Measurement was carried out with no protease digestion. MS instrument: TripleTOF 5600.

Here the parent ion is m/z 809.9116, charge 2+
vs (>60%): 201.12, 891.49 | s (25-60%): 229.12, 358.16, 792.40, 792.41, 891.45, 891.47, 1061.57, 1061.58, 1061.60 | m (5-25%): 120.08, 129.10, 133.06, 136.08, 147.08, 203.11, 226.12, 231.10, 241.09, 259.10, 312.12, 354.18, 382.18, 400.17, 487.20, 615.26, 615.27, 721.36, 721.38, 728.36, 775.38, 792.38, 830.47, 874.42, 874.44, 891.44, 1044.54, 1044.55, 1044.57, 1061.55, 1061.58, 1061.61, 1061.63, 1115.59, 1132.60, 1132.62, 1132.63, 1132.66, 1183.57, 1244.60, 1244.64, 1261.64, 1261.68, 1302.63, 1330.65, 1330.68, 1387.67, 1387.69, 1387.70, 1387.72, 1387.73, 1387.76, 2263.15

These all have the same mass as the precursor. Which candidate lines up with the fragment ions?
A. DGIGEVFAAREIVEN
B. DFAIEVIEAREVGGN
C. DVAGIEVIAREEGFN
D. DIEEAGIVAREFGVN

Selected: D, DIEEAGIVAREFGVN. b and y ions matched in the spectrum: 1 for A, 1 for B, 1 for C and 14 for D.

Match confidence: 99%
Fragment ions:
mz,ion
120.08,imm(F)
133.06,y1
201.12,a2
229.12,b2
358.16,b3
487.20,b4
615.26,b6
721.36,y6
728.36,b7
775.38,y7-NH3
792.40,y7
874.44,y8-NH3
891.47,y8
1044.55,y10-NH3
1061.58,y10
1115.59,y11-NH3
1132.62,y11
1244.64,y12-NH3
1261.64,y12
1330.65,b12
1387.69,b13